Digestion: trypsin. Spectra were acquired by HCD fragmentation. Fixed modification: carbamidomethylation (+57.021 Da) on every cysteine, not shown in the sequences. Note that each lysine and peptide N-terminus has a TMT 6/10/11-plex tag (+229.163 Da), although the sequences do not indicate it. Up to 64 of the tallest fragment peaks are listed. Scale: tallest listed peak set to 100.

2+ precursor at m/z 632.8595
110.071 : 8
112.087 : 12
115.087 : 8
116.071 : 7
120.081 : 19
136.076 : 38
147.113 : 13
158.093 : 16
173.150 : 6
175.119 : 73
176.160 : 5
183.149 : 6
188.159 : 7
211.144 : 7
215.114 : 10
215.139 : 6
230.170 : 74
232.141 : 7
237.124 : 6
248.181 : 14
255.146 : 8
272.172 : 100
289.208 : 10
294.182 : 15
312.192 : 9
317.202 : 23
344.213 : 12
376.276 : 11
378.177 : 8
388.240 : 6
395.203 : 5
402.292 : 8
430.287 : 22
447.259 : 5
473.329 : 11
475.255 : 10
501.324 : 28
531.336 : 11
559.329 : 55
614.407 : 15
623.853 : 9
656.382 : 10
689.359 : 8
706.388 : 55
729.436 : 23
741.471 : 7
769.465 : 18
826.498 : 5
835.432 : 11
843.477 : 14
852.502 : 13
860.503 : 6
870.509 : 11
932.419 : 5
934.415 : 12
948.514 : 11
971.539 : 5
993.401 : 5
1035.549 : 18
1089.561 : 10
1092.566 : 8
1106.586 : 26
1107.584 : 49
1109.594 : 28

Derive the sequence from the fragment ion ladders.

The precursor, m/z 632.8595 with charge state 2+, has neutral mass 1263.704 Da.

y ions, from the C-terminus, starting at water plus a proton (19.018):
y1 175.119: +156.101 = R
y2 232.141: +57.022 = G
y3 395.203: +163.062 = Y
y 706.388: +311.185 = a gap of unknown composition
y 835.432: +129.044 = E
y 948.514: +113.082 = L/I
What remains between the final y ion and the whole peptide (MH+)? 316.20 = S with the terminal +229.16

b series, read from the N-terminus, starting from a proton (1.007):
b1 317.202: +316.195 = S with the terminal +229.16
b2 430.287: +113.085 = L/I
b3 559.329: +129.042 = E
b4 656.382: +97.053 = P
b5 769.465: +113.083 = L/I
b6 870.509: +101.044 = T
Going from the last b ion to the whole peptide (MH+ minus water): 376.19 = a gap of unknown composition

SIEPLTYGR is the matched peptide, and its calculated mass is 1263.703 Da. Caveat: nothing in these steps tells L from I.

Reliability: 0.99
Peaks accounted for:
m/z 175.119: y1
m/z 232.141: y2
m/z 395.203: y3
m/z 706.388: y6
m/z 835.432: y7
m/z 948.514: y8
m/z 317.202: b1
m/z 430.287: b2
m/z 559.329: b3
m/z 656.382: b4
m/z 769.465: b5
m/z 870.509: b6
m/z 158.093: y1-NH3
m/z 215.114: y2-NH3
m/z 378.177: y3-NH3
m/z 689.359: y6-NH3
m/z 852.502: b6-H2O
m/z 289.208: a1
m/z 402.292: a2
m/z 531.336: a3
m/z 741.471: a5
m/z 623.853: precursor-H2O(2+)
m/z 183.149: internal PL-CO
m/z 211.144: internal PL
m/z 215.139: internal LT
m/z 294.182: internal PLT-H2O
m/z 312.192: internal PLT
m/z 475.255: internal PLTY
m/z 112.087: imm(R-NH3)
m/z 136.076: imm(Y)
m/z 230.170: tag ion